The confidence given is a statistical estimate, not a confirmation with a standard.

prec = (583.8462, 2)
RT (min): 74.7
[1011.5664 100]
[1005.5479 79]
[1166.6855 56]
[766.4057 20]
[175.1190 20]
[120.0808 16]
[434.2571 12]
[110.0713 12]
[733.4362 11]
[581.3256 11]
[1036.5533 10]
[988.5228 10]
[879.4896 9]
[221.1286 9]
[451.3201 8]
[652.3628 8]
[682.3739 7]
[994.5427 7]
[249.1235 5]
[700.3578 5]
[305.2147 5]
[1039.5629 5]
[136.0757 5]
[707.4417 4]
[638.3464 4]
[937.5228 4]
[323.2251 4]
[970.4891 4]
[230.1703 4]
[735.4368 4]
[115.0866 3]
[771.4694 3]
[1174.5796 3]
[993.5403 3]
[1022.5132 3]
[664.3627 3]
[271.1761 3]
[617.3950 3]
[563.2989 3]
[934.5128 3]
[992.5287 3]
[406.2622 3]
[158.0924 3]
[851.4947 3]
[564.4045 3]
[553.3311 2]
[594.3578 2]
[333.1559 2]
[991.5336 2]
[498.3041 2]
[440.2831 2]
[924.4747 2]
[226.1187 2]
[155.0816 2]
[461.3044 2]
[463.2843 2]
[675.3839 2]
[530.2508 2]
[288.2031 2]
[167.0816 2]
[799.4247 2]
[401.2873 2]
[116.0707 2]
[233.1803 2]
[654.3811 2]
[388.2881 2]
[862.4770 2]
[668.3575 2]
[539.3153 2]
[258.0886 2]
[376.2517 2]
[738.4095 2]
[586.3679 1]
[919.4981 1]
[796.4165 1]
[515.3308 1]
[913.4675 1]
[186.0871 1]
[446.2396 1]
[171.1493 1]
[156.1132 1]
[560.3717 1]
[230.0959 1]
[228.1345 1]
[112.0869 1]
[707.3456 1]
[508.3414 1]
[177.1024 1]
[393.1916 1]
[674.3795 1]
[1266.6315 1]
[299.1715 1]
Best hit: [TMTpro]-EFANLIR, very strong, 99%
Molecular formula: C47[13C]7H88N12[15N]2O14; Error: -0.1 ppm; Share of listed intensity explained: 34%; Bonds covered: 6 of 6; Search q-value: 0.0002; Protein: Transmembrane and coiled-coil domain family 3 (Tmcc3, A0ABK0LNJ4); Order not fixed by the main ion series: none
Matched peaks: 175.1190 y1 +R, 288.2031 y2 +I, 401.2873 y3 +L, 515.3308 y4 +N, 586.3679 y5 +A, 733.4362 y6 +F, 434.2571 b1 +[TMTpro]-E, 581.3256 b2 +F, 652.3628 b3 +A, 766.4057 b4 +N, 879.4896 b5 +L, 158.0924 y1-NH3, 271.1761 y2-NH3, 498.3041 y4-NH3, 406.2622 a1, 553.3311 a2, 738.4095 a4, 851.4947 a5, 1166.6855 precursor, 299.1715 int(ANL), 333.1559 int(FAN), 446.2396 int(FANL), 112.0869 R-NH3 immonium, 120.0808 F immonium, 305.2147 whole tag

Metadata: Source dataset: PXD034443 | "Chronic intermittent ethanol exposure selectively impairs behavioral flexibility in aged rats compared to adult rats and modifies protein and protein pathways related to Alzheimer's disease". Biological source: Rattus norvegicus. Sample conditions: material: hippocampus; time: young adult (8 weeks old at start); tmt mix: ethanol gavage and water gavage rats; fraction: 6. Digestion enzyme: trypsin. Acquired on Q Exactive HF.